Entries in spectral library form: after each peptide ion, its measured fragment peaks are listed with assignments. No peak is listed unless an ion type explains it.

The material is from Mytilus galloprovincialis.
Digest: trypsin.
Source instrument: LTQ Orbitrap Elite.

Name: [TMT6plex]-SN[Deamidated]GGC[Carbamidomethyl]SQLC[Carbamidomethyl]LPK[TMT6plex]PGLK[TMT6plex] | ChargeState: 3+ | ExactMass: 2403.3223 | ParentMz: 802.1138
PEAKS
133.0432 18% = imm(C(cam))
230.1703 78% = whole tag
376.2768 26% = y1
432.2297 60% = b2
643.4350 100% = y4
706.3035 10% = b5
921.3921 43% = b7
1000.6958 11% = y5
1034.4750 17% = b8
1097.7479 62% = y6
1194.5013 21% = b9
1307.5898 16% = b10
1370.8455 16% = y8
1483.9382 14% = y9
Confidence: 98%

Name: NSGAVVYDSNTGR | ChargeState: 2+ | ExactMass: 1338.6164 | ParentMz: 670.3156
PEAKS
174.0864 16% = a2
175.1190 11% = y1
184.0710 25% = b2-18
185.0553 14% = b2-17
202.0821 67% = b2
216.0983 15% = int. NT
259.1034 51% = b3
279.0981 10% = int. YD
330.1401 26% = b4
534.2634 75% = y5
649.2925 26% = y6
812.3528 89% = y7
911.4200 100% = y8
1010.4832 45% = y9
1081.5232 18% = y10
1138.5391 34% = y11
Confidence: 99%